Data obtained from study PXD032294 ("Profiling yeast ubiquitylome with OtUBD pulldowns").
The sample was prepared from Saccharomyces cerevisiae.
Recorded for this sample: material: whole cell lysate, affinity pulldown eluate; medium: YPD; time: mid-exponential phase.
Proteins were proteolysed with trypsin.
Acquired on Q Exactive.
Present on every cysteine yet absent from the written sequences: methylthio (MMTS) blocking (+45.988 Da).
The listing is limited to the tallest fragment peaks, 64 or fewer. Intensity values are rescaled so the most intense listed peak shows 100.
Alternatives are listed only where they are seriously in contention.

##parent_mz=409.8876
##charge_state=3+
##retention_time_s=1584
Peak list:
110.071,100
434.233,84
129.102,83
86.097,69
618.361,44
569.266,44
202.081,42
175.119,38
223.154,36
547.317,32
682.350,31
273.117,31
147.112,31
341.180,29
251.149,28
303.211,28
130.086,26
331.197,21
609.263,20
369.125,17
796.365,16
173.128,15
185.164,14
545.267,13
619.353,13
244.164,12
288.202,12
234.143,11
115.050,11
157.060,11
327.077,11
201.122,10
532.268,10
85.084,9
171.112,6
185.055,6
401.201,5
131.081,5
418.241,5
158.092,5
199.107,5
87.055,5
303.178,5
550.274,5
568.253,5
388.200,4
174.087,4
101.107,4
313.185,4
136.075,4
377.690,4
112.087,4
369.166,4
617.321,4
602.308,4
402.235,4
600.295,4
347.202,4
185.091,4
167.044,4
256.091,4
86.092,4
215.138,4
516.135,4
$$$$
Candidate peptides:
* KPTFHNTAPSK 99%
Modifications: none
Molecular formula: C55H86N16O16
Theoretical neutral mass: 1226.6408 Da
Protein's organism: Saccharomyces cerevisiae
Peak labels:
imm H: 110.071
y1-H2O: 129.102
y1: 147.112
y1-NH3: 130.086
y3: 331.197
y2: 234.143
b10-H2O 2+: 532.268
imm N: 87.055
y10 2+: 550.274
a1: 101.107
y3-H2O: 313.185
y7 2+: 377.690
y6: 617.321
y4: 402.235
y6-NH3: 600.295